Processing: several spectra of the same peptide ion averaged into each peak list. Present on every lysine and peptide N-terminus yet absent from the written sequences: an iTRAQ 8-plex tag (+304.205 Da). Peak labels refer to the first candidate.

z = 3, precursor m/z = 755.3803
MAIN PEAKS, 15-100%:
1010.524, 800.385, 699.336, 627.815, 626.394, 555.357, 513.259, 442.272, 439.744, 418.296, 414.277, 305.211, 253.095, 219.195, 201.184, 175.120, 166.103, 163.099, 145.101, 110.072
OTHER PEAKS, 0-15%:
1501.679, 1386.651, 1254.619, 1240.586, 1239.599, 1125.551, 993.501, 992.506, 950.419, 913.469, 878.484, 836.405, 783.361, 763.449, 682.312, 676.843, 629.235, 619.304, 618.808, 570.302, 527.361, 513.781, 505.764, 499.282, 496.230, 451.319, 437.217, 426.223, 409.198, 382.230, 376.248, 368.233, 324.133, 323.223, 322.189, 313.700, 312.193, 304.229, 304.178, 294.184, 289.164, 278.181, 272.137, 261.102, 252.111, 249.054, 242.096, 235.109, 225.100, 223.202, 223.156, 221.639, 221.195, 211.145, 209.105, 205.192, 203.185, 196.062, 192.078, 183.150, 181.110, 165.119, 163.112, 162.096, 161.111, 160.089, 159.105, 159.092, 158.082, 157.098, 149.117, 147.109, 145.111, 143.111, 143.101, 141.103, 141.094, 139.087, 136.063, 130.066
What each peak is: y1 (175.120) | y2 (289.164) | y3 (426.223) | y4 (513.259) | y5 (699.336) | y6 (800.385) | y7 (913.469) | y8 (1010.524) | y8++ (505.764) | y9 (1125.551) | y10 (1239.599) | y11 (1386.651) | y12 (1501.679) | b1 (442.272) | b1++ (221.639) | b2 (555.357) | b2++ (278.181) | b3 (626.394) | b3++ (313.700) | b4 (763.449) | b4++ (382.230) | b5 (878.484) | b5++ (439.744) | b7++ (570.302) | b8 (1254.619) | b8++ (627.815) | y2-NH3 (272.137) | y3-NH3 (409.198) | y4-NH3 (496.230) | y5-NH3 (682.312) | y6-NH3 (783.361) | y8-H2O (992.506) | y8-NH3 (993.501) | b8-H2O++ (618.808) | b8-NH3++ (619.304) | a1 (414.277) | a2 (527.361) | AH-CO internal (181.110) | PL-CO internal (183.150) | AH internal (209.105) | PL internal (211.145) | SH internal (225.100) | HN internal (252.111) | HD internal (253.095) | PLT-H2O internal (294.184) | PLT internal (312.193) | IAH internal (322.189) | AHD internal (324.133) | IAHD internal (437.217) | immonium H (110.072) | immonium W (159.092) | cleaved tag (305.211) | y10 isotope (1240.586)
Putative peptide: HIAHDFNDPLTWSHNR (confident, 99%)
Elemental formula: C94[13C]7H146N31[15N]O28
Matched intensity: 67%
Bonds covered: 15 of 15
Protein: Chaperone protein HtpG (htpG, P0A6Z3)
Location: 252-267
Protein's organism: Escherichia coli
Order taken from the database: none

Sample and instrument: Species: Escherichia coli. The fragments were produced by HCD.